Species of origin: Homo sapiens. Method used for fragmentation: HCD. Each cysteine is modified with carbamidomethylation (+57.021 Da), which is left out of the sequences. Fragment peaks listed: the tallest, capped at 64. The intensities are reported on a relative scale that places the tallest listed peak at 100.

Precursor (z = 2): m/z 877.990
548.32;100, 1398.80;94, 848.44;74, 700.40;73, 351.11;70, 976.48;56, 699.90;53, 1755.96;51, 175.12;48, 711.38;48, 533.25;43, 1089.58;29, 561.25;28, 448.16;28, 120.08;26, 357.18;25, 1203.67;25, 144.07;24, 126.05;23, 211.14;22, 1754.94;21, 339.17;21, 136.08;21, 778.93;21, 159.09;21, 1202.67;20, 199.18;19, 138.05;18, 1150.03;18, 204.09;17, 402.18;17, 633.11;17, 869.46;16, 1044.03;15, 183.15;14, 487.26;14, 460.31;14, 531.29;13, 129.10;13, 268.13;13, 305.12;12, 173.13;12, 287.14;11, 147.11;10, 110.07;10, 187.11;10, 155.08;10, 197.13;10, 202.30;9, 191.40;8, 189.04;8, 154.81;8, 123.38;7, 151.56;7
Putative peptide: PTSAPVLLQHYPLYR
Assignment confidence: good, 90%
Next best: nothing close
PTMs: none | Calculated mass: 1753.9515 Da | Bonds covered: 8 of 14 | Protein: Metallophosphoesterase 1 (MPPE1, Q53F39) | Position in protein: 240-254 | Residues the ladder does not order: P1-T2, S3-A4, P5-V6, L8-Q9, P12-Y14
Explained peaks: 110.07 imm H, 136.08 imm Y, 175.12 y(1), 183.15 int. PL-CO, 211.14 int. PL, 268.13 b(3)-H2O, 339.17 b(4)-H2O, 357.18 b(4), 531.29 y(4)-NH3, 548.32 y(4), 699.90 y(11)²⁺, 700.40 b(13)-H2O²⁺, 711.38 y(5), 778.93 y(13)²⁺, 848.44 y(6), 1089.58 y(8), 1202.67 y(9), 1203.67 y(9)+i, 1398.80 y(11)